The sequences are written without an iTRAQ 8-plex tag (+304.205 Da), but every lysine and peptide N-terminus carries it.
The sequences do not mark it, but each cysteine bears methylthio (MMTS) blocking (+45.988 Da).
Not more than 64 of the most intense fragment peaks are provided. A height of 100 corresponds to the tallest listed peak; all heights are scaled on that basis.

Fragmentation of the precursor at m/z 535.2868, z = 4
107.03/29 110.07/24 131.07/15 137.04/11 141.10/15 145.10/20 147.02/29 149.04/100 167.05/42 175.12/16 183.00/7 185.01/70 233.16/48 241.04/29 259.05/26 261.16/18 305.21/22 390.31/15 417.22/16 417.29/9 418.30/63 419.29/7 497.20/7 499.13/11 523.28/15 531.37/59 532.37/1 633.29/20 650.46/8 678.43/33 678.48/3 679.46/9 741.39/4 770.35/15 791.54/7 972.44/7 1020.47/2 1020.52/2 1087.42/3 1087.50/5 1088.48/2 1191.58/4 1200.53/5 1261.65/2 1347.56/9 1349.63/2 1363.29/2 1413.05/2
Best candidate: ILFIFIDSDHTDNQR - confident
Molecular formula: C89[13C]7H148N25[15N]O29
Calculated monoisotopic mass: 2137.1111 Da
Share of listed intensity explained: 29%
Bond coverage: 8 of 14
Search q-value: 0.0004
Observed mass: 2137.118 Da
Annotated peaks:
m/z 110.07: immonium H
m/z 175.12: y1
m/z 390.31: a1
m/z 417.22: y3
m/z 418.30: b1
m/z 531.37: b2
m/z 633.29: y5
m/z 650.46: a3
m/z 770.35: y6
m/z 791.54: b4
m/z 1200.53: y10

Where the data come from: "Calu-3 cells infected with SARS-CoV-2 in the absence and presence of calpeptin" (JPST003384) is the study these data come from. The origin of the sample is Homo sapiens. Experimental condition: strain: Calu-3; material: cells. Enzyme: trypsin. For these measurements the instrument was TripleTOF 5600.